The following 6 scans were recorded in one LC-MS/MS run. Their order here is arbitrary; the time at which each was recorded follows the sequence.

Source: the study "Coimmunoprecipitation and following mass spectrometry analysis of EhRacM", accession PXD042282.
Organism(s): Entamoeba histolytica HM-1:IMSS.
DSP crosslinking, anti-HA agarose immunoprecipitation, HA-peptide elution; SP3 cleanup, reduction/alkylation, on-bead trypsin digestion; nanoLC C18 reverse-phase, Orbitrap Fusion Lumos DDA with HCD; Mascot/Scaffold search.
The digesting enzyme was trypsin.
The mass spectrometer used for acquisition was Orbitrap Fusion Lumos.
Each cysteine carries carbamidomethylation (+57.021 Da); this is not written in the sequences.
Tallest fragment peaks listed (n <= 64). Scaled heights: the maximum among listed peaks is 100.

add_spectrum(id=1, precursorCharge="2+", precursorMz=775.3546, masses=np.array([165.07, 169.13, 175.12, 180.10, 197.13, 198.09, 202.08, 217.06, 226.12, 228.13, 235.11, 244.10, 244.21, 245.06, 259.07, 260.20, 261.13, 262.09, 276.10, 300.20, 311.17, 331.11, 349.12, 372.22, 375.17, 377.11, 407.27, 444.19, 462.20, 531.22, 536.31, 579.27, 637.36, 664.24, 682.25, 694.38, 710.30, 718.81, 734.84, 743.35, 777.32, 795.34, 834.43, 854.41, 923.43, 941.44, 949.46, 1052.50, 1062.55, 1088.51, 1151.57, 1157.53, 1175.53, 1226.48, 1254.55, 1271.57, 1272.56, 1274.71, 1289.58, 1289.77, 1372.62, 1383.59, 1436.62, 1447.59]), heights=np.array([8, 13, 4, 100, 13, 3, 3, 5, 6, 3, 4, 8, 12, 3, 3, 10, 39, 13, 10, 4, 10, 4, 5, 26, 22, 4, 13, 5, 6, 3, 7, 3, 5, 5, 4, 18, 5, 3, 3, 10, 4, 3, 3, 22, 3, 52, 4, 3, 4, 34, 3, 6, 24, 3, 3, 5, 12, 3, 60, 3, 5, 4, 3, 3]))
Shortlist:
1. IM[+15.9949]NSFSCGTEFLK: confident
Fragment annotation:
- b(2)-CH4SO, 197.13
- internal NS, 202.08
- internal SF, 235.11
- y(2), 260.20
- b(2), 261.13
- internal M[+15.9949]N, 262.09
- b(3)-CH4SO, 311.17
- internal M[+15.9949]NS-H2O, 331.11
- internal M[+15.9949]NS, 349.12
- b(3), 375.17
- y(3), 407.27
- b(4)-H2O, 444.19
- b(4), 462.20
- y(4), 536.31
- y(10)-H2O 2+, 579.27
- y(5), 637.36
- y(6), 694.38
- y(12)-NH3 2+, 710.30
- y(12) 2+, 718.81
- prec-CH4SO 2+, 743.35
- y(7), 854.41
- y(8)-H2O, 923.43
- y(8), 941.44
- y(9), 1088.51
- y(10)-H2O, 1157.53
- y(11)-H2O, 1271.57
- y(11)-NH3, 1272.56
- y(11), 1289.58
- y(12)-CH4SO, 1372.62
- y(12), 1436.62
Eluted at 61.4 min

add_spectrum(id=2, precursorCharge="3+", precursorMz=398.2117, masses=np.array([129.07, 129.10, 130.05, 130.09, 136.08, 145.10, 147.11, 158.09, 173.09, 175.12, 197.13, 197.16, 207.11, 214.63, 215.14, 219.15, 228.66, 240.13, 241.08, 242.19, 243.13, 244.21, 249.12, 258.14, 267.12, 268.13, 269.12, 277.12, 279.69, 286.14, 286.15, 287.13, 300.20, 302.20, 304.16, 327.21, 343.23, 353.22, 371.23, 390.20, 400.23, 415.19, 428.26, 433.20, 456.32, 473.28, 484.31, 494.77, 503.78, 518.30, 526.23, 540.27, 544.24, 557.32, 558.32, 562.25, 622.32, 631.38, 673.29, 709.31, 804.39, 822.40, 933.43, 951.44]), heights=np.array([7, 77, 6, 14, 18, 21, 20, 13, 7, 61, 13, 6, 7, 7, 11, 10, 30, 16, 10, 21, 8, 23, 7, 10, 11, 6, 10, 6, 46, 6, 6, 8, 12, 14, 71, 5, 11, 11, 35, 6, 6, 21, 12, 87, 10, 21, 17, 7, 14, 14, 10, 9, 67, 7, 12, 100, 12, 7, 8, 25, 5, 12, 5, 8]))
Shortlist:
1. LKEIFEEER: confident
Fragment annotation:
- y(1)-NH3, 158.09
- y(1), 175.12
- internal EI-CO, 215.14
- internal KE-H2O, 240.13
- b(2), 242.19
- internal EI, 243.13
- internal FE-CO, 249.12
- internal KE, 258.14
- internal FE, 277.12
- y(2)-H2O, 286.15
- y(2)-NH3, 287.13
- y(2), 304.16
- a(3), 343.23
- b(3)-H2O, 353.22
- b(3), 371.23
- internal EIF, 390.20
- y(3)-H2O, 415.19
- y(3), 433.20
- a(4), 456.32
- b(4), 484.31
- internal KEIF, 518.30
- y(8) 2+, 540.27
- y(4)-H2O, 544.24
- y(4), 562.25
- b(5), 631.38
- y(5), 709.31
- y(6)-H2O, 804.39
- y(6), 822.40
- y(7)-H2O, 933.43
- y(7), 951.44
Eluted at 42.6 min

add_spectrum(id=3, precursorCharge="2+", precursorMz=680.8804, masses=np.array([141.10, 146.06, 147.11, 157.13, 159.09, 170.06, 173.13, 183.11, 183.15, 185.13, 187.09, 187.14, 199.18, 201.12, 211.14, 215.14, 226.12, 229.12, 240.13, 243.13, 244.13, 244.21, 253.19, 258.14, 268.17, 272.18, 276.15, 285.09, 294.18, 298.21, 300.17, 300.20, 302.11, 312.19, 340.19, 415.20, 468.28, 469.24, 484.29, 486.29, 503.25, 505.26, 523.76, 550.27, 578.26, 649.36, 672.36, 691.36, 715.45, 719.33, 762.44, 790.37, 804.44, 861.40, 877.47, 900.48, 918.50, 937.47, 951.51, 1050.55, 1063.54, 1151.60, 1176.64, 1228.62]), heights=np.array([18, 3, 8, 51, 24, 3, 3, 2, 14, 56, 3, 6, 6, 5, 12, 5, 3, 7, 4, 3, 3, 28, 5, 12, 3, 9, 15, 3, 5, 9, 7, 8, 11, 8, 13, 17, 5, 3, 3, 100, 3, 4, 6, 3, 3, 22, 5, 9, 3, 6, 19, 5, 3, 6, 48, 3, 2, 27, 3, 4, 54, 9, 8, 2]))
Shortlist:
1. ALIWDLYPIEK: confident
Fragment annotation:
- y(1), 147.11
- a(2), 157.13
- Imm-W, 159.09
- internal PI-CO, 183.15
- b(2), 185.13
- internal DL-CO, 201.12
- internal PI, 211.14
- internal IE-CO, 215.14
- internal DL, 229.12
- internal IE, 243.13
- y(2)-H2O, 258.14
- internal IW-CO, 272.18
- y(2), 276.15
- b(3), 298.21
- internal IW, 300.17
- internal WD, 302.11
- internal PIE, 340.19
- internal IWD, 415.20
- y(4)-H2O, 468.28
- b(4), 484.29
- y(4), 486.29
- y(8)-NH3 2+, 523.76
- internal WDLY, 578.26
- y(5), 649.36
- prec-NH3 2+, 672.36
- y(6), 762.44
- y(7), 877.47
- y(8), 1063.54
- y(9), 1176.64
Looks chimeric with: FKGTLLEEFLAASENQNK (3+), giving y(4) 503.25, y(6) 719.33, y(7) 790.37, y(8) 861.40, b(8) 918.50
Eluted at 81.8 min

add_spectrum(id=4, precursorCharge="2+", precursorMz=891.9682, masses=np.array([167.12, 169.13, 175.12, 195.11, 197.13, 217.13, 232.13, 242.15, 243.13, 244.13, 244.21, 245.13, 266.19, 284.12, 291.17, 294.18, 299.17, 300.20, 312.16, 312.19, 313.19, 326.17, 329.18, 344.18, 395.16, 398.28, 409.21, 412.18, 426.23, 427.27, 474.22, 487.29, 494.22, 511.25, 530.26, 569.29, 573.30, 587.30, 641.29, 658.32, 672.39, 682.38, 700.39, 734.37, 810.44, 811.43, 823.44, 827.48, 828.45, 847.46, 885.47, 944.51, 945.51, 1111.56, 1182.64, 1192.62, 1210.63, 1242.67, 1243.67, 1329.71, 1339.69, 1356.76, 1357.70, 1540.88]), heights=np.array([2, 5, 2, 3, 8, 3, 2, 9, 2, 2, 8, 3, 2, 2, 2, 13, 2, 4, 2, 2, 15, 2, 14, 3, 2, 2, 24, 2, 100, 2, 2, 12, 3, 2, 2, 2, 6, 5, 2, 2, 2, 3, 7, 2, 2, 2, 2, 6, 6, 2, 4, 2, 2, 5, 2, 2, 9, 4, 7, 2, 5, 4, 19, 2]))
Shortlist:
1. DKTELIQGPEVFPPVN: confident
Fragment annotation:
- internal PP-CO, 167.12
- internal PV-CO, 169.13
- internal PP, 195.11
- internal PV, 197.13
- internal FP-CO, 217.13
- y(2), 232.13
- internal EL, 243.13
- b(2), 244.13
- internal FP, 245.13
- internal GPE, 284.12
- internal PPV, 294.18
- internal IQG, 299.17
- y(3)-NH3, 312.16
- internal PEV, 326.17
- y(3), 329.18
- internal TEL, 344.18
- y(4)-NH3, 409.21
- internal QGPE, 412.18
- y(4), 426.23
- b(4), 474.22
- b(5)-H2O, 569.29
- y(5), 573.30
- b(5), 587.30
- a(6), 672.39
- b(6)-H2O, 682.38
- b(6), 700.39
- b(7)-H2O, 810.44
- b(7), 828.45
- b(8), 885.47
- b(10), 1111.56
- a(11), 1182.64
- b(11)-H2O, 1192.62
- b(11), 1210.63
- a(12), 1329.71
- b(12)-H2O, 1339.69
- b(12), 1357.70
Looks chimeric with: IQAIIGQIQESIPVGSK (2+), giving b(2) 242.15, y(3) 291.17, b(3) 313.19, y(5) 487.29, y(9) 944.51, y(12) 1242.67
Eluted at 70.9 min

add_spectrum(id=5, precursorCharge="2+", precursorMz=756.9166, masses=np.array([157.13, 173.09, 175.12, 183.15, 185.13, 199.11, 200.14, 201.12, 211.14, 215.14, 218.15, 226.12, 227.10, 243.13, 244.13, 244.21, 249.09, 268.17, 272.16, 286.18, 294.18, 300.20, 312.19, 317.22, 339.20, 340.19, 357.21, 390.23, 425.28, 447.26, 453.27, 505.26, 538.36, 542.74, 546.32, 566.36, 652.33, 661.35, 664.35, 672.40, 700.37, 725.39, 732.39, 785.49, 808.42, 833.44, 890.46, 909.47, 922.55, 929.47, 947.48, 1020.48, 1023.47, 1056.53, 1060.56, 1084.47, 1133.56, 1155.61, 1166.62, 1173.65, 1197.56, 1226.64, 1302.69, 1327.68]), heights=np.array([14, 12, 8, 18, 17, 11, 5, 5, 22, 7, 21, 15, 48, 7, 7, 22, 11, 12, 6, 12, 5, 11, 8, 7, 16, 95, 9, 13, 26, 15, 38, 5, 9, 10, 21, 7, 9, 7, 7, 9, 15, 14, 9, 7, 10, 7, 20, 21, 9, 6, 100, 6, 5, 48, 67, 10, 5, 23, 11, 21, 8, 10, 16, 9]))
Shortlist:
1. LPEIIGGTADVGGSVK: confident
Fragment annotation:
- internal TA, 173.09
- a(2), 183.15
- internal PE-CO, 199.11
- b(2), 211.14
- internal EI-CO, 215.14
- internal GSV-H2O, 226.12
- internal PE, 227.10
- internal EI, 243.13
- internal GSV, 244.13
- a(3), 312.19
- b(3), 340.19
- y(4), 390.23
- a(4), 425.28
- y(5), 447.26
- b(4), 453.27
- a(5), 538.36
- y(6), 546.32
- b(5), 566.36
- y(7), 661.35
- y(15) 2+, 700.37
- y(8), 732.39
- y(9), 833.44
- y(10), 890.46
- y(11)-H2O, 929.47
- y(11), 947.48
- y(12), 1060.56
- y(13), 1173.65
- y(14), 1302.69
Eluted at 61.3 min

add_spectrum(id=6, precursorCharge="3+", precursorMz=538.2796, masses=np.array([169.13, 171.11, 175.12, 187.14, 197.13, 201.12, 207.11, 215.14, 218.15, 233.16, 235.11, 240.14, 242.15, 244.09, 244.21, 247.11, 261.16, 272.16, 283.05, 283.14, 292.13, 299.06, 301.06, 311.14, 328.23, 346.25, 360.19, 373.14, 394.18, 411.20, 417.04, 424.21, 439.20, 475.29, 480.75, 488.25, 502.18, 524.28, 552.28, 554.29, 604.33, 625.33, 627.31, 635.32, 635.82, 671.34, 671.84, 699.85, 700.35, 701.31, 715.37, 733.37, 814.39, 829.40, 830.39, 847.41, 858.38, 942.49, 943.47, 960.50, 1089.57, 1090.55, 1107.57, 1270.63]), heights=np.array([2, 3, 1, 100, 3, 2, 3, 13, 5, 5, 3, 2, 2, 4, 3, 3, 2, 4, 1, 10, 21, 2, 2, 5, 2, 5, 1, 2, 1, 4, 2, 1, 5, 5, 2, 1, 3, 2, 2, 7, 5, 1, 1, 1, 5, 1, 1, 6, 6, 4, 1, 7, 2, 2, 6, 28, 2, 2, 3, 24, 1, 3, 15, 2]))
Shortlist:
1. TLGAYFINEEEKAK: confident
Fragment annotation:
- internal LG, 171.11
- a(2), 187.14
- b(2)-H2O, 197.13
- y(2)-NH3, 201.12
- internal AY-CO, 207.11
- b(2), 215.14
- y(2), 218.15
- internal FI-CO, 233.16
- internal AY, 235.11
- internal LGA, 242.15
- internal NE, 244.09
- internal FI, 261.16
- b(3), 272.16
- internal YF-CO, 283.14
- internal GAY, 292.13
- internal YF, 311.14
- y(3)-H2O, 328.23
- y(3), 346.25
- internal NEE, 373.14
- y(7) 2+, 424.21
- internal GAYF, 439.20
- y(4), 475.29
- y(8) 2+, 480.75
- b(5)-H2O, 488.25
- internal NEEE, 502.18
- y(9) 2+, 554.29
- y(5), 604.33
- y(10)-NH3 2+, 627.31
- b(6)-H2O, 635.32
- y(10) 2+, 635.82
- y(11) 2+, 671.34
- y(11) 2+ isotope, 671.84
- y(12) 2+, 699.85
- y(12) 2+ isotope, 700.35
- y(6)-H2O, 715.37
- y(6), 733.37
- y(7)-H2O, 829.40
- y(7)-NH3, 830.39
- y(7), 847.41
- y(8)-H2O, 942.49
- y(8)-NH3, 943.47
- y(8), 960.50
- y(9)-H2O, 1089.57
- y(9)-NH3, 1090.55
- y(9), 1107.57
- y(10), 1270.63
Eluted at 57.9 min